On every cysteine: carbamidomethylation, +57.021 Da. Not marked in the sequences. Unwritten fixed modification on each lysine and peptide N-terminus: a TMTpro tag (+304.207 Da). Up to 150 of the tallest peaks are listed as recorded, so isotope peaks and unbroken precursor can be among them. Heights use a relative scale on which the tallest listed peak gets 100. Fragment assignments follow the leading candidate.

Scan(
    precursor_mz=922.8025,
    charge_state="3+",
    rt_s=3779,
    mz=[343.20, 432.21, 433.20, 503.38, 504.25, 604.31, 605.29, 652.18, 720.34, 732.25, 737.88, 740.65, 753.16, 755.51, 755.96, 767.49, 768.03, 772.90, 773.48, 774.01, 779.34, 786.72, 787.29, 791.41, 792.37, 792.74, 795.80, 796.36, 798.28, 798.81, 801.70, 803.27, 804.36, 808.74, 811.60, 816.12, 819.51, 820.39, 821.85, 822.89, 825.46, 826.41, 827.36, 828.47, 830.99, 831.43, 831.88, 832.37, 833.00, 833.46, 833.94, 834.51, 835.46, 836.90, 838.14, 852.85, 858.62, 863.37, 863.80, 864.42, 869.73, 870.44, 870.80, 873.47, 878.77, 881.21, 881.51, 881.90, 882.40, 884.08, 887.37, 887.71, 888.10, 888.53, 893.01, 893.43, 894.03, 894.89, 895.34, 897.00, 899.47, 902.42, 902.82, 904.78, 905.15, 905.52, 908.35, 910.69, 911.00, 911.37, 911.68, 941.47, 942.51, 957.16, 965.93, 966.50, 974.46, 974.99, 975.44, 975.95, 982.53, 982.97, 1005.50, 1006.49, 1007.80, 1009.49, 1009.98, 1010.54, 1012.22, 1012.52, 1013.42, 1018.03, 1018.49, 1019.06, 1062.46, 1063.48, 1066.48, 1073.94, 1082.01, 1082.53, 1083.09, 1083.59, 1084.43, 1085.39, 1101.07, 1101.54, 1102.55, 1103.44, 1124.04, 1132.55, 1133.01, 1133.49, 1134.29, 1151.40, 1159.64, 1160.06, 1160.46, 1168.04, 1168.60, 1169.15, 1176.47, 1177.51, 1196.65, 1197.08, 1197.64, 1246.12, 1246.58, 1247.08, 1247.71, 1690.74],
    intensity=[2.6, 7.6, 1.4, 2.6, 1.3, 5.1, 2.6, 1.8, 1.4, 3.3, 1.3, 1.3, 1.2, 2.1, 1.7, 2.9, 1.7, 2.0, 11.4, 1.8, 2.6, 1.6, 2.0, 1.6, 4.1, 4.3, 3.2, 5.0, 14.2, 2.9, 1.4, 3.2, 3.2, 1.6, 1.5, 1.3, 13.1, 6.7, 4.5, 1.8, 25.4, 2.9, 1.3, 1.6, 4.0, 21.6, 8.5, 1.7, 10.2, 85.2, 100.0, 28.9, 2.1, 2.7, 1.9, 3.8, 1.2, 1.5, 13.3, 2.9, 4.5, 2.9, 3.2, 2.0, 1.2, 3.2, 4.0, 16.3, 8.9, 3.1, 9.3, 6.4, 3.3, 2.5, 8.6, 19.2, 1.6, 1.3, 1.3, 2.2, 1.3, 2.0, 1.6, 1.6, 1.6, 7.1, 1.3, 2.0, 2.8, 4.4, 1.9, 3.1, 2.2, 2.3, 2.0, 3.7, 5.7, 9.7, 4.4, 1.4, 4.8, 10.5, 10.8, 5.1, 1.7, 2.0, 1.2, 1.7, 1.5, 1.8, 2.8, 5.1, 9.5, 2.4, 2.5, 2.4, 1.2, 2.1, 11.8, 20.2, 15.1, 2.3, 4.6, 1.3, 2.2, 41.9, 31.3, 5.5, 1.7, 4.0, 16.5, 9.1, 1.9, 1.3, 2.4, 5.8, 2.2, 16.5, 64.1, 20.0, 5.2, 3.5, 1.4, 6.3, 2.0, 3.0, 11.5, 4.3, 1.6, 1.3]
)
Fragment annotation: 432.21 y5, 433.20 y5 iso1, 604.31 y7, 732.25 y8, 767.49 y13++, 803.27 y9, 819.51 b5, 820.39 b5 iso1, 833.94 b10++, 881.51 y16++, 882.40 b11++, 974.99 y17++, 982.97 b13++, 1005.50 b6, 1006.49 b6 iso1, 1018.49 b14++, 1062.46 b7, 1082.53 b15++, 1101.54 y12, 1102.55 y12 iso1, 1133.01 b16++, 1168.60 b17++, 1176.47 b8, 1177.51 b8 iso1, 1246.58 b19++
Interpretation: DANDVWGNGKPSNAQTAGVDAA, 99%
Mods: only the fixed ones
Elemental formula: C105[13C]14H186N30[15N]4O41
Calculated monoisotopic mass: 2765.3866 Da
Precursor mass error: -0.3 ppm
Cleavages seen: 13 of 21
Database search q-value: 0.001
Protein: Neutral metalloproteinase (KY5_0630c, A0A291Q2C1)
Residues: 268-289
Protein's organism: Streptomyces formicae
Specificity: one end was not made by the enzyme
Residues the ladder does not order: D1-V5, S12-N13, G18-V19, D20-A22

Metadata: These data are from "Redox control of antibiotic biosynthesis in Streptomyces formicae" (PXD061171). Organism: Streptomyces formicae. Sample conditions: material: whole-cell biomass; medium: SFM agar; time: 5 days growth. Protease for the digest: trypsin. The spectra come from Orbitrap Eclipse, and fragmentation was by CID. Fragment tolerance: 0.5 m/z.